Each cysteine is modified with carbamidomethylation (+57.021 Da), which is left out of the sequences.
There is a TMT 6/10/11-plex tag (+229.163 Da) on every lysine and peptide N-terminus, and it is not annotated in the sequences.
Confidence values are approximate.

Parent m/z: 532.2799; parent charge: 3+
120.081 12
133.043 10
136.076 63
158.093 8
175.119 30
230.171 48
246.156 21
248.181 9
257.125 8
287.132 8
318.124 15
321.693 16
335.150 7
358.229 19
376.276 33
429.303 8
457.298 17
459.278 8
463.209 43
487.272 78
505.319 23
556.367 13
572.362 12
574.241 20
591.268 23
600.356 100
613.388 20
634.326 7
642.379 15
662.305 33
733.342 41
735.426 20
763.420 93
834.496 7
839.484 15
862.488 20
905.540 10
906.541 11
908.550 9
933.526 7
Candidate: QELYVAAQGACR (prob. 99%)
Precursor mass error: +2.7 ppm; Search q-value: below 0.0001; From protein: Agrin (Agrn, A2ASQ1); Residues: 635-646
Explained peaks:
Imm-C(cam): 133.04
Imm-Y: 136.08
y1-NH3: 158.09
y1: 175.12
tag ion: 230.17
int AQG: 257.13
y2-NH3: 318.12
y2: 335.15
b1: 358.23
a2: 459.28
y4: 463.21
b2: 487.27
a3: 572.36
y5-NH3: 574.24
y5: 591.27
b3: 600.36
y6: 662.31
y7: 733.34
a4: 735.43
b4: 763.42
a5: 834.50
b5: 862.49
b6: 933.53
Looks chimeric with: AGVVGPELHEK [z=3] - y1 376.28, b3 457.30, y2 505.32, b4 556.37, b5 613.39, y3 642.38, b7 839.48

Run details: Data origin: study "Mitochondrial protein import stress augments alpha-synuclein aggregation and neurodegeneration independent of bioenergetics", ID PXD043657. The sample material stems from Mus musculus. Experimental condition: material: spinal cord, Triton X-100 insoluble fraction; extract: 0.5% Triton X-100 insoluble fraction. Protease for the digest: trypsin. Instrument | Orbitrap Fusion Lumos.